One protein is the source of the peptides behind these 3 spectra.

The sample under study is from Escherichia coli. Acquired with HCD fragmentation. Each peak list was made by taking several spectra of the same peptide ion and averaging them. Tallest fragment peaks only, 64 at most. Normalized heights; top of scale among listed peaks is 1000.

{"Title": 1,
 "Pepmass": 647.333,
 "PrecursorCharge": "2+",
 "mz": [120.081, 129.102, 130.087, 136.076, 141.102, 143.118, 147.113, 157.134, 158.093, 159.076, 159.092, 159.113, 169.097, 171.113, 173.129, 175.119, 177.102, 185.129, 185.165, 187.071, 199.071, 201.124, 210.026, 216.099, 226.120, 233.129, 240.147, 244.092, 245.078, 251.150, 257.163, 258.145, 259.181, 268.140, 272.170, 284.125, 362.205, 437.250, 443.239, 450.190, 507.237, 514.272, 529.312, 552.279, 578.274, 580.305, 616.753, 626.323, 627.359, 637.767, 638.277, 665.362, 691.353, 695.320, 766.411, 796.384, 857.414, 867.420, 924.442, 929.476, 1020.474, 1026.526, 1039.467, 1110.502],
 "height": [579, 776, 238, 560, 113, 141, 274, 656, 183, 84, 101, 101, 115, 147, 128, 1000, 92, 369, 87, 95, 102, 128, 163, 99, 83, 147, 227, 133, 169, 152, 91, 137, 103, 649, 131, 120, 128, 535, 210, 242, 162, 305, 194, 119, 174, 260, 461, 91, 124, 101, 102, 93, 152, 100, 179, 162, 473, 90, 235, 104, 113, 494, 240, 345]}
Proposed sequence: Q(-17.03)RPYTLDYVR 99%
Peaks accounted for:
175.12  y_1
268.14  b_2
136.08  imm(Y)
437.25  y_3
1026.53  y_8
857.41  b_7
240.15  a_2
158.09  y_1-NH3
766.41  y_6
552.28  y_4
1020.47  b_8
929.48  y_7
665.36  y_5
257.16  y_2-NH3

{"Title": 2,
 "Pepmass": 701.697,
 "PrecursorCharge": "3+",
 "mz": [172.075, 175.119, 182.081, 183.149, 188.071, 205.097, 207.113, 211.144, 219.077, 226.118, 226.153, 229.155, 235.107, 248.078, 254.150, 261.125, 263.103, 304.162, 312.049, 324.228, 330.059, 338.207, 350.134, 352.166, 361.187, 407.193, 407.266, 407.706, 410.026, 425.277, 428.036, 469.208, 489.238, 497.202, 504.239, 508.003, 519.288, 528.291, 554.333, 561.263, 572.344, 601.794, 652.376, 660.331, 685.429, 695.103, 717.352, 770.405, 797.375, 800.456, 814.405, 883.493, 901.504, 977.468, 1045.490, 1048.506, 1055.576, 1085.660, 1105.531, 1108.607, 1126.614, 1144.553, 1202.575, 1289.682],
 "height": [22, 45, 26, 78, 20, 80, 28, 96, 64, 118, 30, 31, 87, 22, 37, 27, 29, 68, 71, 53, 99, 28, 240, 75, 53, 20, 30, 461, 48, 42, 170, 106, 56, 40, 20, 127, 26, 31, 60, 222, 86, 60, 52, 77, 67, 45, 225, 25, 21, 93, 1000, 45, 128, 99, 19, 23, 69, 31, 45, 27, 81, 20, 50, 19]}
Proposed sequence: PIITFIDTPGAYPGVGAEER 99%
Peaks accounted for:
814.41  y_8
407.71  y_8^2+
717.35  y_7
561.26  y_5
901.50  b_8
226.12  internal PGA
977.47  y_9
211.14  b_2
800.46  b_7
235.11  internal AY
572.34  b_5
1126.61  b_11
183.15  a_2
660.33  y_6
1055.58  b_10
304.16  y_2
685.43  b_6
601.79  y_12^2+
554.33  b_5-H2O
489.24  y_9^2+
324.23  b_3
1202.58  y_12
175.12  y_1
883.49  b_8-H2O
1105.53  y_11
425.28  b_4
254.15  internal PGV
407.27  b_4-H2O
207.11  internal AY-CO
261.13  internal YP
1108.61  b_11-H2O
1048.51  y_10
797.38  y_8-NH3
504.24  y_4
1289.68  b_12

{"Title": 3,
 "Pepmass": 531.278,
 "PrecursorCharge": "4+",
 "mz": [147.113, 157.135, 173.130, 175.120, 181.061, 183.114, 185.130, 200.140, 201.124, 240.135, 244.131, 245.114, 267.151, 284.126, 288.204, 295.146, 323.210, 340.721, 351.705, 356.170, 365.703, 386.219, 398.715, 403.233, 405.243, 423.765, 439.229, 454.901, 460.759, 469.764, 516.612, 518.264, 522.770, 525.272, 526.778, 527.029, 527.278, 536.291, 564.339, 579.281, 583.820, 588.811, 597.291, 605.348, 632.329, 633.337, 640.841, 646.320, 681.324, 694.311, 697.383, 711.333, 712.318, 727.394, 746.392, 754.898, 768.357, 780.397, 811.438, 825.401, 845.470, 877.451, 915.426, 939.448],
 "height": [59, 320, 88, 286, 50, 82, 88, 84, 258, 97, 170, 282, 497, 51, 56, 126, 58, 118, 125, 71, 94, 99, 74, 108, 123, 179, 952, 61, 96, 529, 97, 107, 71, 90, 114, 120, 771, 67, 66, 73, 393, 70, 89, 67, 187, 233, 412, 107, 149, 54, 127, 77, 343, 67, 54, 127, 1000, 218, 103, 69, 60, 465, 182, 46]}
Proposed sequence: QDEKLDINIDEEVHRLR 99%
Peaks accounted for:
527.28  y_8^2+
469.76  y_7^2+
640.84  y_10^2+
583.82  y_9^2+
712.32  b_6-NH3
175.12  y_1
632.33  y_10-NH3^2+
754.90  y_12^2+
697.38  y_11^2+
405.24  y_6^2+
527.03  prec-NH3^4+
340.72  y_5^2+
526.78  prec-H2O^4+
811.44  y_13^2+
460.76  y_7-H2O^2+
597.29  b_5-NH3
711.33  b_6-H2O
356.17  b_6-H2O^2+
825.40  b_7-NH3
564.34  y_4-NH3
288.20  y_2
746.39  y_12-NH3^2+
939.45  b_8-NH3

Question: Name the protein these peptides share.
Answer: Acetyl-coenzyme A carboxylase carboxyl transferase subunit alpha (accA, P0ABD5).

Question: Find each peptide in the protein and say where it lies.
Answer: QDEKLDINIDEEVHRLR (28-44), QRPYTLDYVR (71-80), PIITFIDTPGAYPGVGAEER (156-175).

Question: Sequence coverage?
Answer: Sequence coverage is 15% (47 of 319 residues).